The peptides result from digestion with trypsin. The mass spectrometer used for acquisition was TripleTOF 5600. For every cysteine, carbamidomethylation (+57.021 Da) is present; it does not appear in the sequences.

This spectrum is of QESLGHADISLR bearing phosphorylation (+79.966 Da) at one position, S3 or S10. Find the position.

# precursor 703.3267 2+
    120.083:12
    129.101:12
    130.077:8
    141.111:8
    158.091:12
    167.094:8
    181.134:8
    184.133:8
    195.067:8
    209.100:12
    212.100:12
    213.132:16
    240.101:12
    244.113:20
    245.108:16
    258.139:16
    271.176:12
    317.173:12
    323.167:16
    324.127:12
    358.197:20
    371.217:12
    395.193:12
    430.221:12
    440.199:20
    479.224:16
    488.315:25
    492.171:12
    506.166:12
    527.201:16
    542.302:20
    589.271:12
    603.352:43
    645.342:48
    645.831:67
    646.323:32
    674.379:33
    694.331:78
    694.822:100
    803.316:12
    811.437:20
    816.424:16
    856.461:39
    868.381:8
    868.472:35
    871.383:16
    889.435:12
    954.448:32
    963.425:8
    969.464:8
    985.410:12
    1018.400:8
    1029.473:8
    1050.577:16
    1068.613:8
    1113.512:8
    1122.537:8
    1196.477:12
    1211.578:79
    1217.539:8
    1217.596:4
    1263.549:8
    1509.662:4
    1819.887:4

S3 is the site: QES[+79.9663]LGHADISLR. Modification at S3 explains y5 at 603.352, y6 at 674.379 and y8 at 868.472; modification at S10 does not.

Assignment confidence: 0.99
What each peak is:
- y4, 488.315
- y5 +D, 603.352
- y6 +A, 674.379
- y7 +H, 811.437
- y8 +G, 868.472
- b7, 803.316
- y1-NH3, 158.091
- y2-NH3, 271.176
- y10-H3PO4, 1050.577
- b2-H2O, 240.101
- p-H2O²⁺, 694.331
- p-NH3²⁺, 694.822